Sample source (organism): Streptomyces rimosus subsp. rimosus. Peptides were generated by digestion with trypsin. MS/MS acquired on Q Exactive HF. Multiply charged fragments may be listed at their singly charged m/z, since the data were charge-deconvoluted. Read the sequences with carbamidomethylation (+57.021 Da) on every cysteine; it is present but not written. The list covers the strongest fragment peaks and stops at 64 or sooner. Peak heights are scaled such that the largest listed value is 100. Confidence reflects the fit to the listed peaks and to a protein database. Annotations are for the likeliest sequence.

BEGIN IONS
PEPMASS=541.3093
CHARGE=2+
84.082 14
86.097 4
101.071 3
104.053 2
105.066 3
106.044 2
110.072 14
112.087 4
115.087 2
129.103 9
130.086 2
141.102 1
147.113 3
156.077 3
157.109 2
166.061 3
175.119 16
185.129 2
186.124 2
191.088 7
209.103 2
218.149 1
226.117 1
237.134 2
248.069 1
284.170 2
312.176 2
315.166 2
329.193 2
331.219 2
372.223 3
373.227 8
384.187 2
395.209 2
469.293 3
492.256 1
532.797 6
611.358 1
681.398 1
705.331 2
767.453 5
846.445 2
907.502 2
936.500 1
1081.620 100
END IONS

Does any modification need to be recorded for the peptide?
No.

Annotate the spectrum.
175.12 = y1; 331.22 = y2; 767.45 = y6; 186.12 = b2; 315.17 = b3; 907.50 = b8; 157.11 = y1-H2O; 532.80 = precursor-NH3++; 84.08 = imm K-NH3; 86.10 = imm L/I; 112.09 = imm R-NH3

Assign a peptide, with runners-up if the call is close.
KGEPLPERR (confidence 90%)

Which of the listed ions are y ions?
y1, y2 and y6.

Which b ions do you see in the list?
b2, b3 and b8.

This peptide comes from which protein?
DUF5129 domain-containing protein (SRIMR7_04930, A0ABY3YVE8), residues 309 to 317.

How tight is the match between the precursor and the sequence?
theoretical_mz=541.3093; error=+0.1 ppm.